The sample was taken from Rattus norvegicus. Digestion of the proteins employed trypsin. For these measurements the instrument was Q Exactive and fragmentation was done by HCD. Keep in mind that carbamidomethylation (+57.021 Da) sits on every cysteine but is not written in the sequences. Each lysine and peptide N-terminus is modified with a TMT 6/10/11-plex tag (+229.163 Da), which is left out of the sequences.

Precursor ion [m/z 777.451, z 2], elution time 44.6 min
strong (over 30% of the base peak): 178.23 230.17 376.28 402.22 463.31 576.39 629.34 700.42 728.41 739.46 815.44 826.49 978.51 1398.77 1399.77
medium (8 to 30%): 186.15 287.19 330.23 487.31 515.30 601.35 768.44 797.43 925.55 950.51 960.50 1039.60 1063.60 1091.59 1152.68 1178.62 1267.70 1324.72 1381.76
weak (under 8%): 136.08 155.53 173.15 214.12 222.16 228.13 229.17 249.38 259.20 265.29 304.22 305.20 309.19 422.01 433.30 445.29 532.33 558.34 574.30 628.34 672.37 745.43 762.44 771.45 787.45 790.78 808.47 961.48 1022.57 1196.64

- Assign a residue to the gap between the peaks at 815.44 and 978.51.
  The interval measures 163.07 and matches tyrosine (Y), residue mass 163.06.

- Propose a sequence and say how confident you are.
  GDLNVSYLSK, probability 99%

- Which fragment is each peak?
  136.08 Y immonium | 214.12 int(NV) | 228.13 int(LN) | 230.17 cleaved tag | 259.20 a1 | 287.19 b1 | 376.28 y1 | 402.22 b2 | 445.29 y2-H2O | 463.31 y2 | 487.31 a3 | 515.30 b3 | 576.39 y3 | 601.35 a4 | 629.34 b4 | 700.42 a5 | 728.41 b5 | 739.46 y4 | 768.44 prec-H2O++ | 787.45 a6 | 797.43 b6-H2O | 808.47 y5-H2O | 815.44 b6 | 826.49 y5 | 925.55 y6 | 950.51 a7 | 960.50 b7-H2O | 961.48 b7-NH3 | 978.51 b7 | 1022.57 y7-NH3 | 1039.60 y7 | 1063.60 a8 | 1091.59 b8 | 1152.68 y8 | 1178.62 b9 | 1267.70 y9

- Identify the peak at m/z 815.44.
  Ion b6 is the peak at m/z 815.44: the first 6 residues (GDLNVS), charge 1+.

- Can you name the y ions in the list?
  y1, y2, y3, y4, y5, y6, y7, y8 and y9.